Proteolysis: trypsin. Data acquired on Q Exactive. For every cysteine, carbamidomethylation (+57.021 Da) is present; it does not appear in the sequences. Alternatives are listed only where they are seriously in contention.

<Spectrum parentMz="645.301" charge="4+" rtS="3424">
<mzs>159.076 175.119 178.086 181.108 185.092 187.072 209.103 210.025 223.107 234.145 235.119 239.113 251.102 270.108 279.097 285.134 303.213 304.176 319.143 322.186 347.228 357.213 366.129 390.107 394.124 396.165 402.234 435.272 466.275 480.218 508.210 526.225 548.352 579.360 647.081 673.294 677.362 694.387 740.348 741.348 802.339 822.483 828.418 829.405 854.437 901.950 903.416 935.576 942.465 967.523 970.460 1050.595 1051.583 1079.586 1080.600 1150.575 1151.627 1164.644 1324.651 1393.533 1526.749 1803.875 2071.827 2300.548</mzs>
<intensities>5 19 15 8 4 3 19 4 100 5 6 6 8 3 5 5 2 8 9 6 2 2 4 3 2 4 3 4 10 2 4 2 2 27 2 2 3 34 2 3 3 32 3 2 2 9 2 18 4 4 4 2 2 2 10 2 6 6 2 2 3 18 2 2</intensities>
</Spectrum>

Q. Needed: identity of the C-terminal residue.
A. It is arginine (R).

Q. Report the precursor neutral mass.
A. Evaluating 4 × (m/z − 1.00728) gives 2577.175 Da.

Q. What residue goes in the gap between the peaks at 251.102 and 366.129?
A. The step is 115.027; aspartate (D) has residue mass 115.027 and matches it.

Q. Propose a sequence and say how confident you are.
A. SYDATTHFETTCNDIKDIYKR
How sure: 99%

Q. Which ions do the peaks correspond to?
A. 159.076 [internal-DA-CO], 175.119 [y1], 187.072 [internal-DA], 223.107 [a2], 239.113 [internal-TH], 251.102 [b2], 279.097 [internal-YD], 285.134 [internal-HF], 303.213 [y2], 357.213 [internal-DIK], 366.129 [b3], 390.107 [internal-CND], 466.275 [y3], 579.360 [y4], 677.362 [y5-NH3], 694.387 [y5], 822.483 [y6], 828.418 [y13++], 901.950 [y14++], 935.576 [y7], 970.460 [y15++], 1050.595 [y8], 1164.644 [y9], 1324.651 [y10], 1526.749 [y12]

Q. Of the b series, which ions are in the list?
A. b2 and b3.

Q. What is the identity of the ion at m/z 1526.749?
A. Ion y12 is the peak at m/z 1526.749: the last 12 residues (TTCNDIKDIYKR), charge 1+.

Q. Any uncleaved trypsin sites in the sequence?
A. 2 missed: after K16 and K20.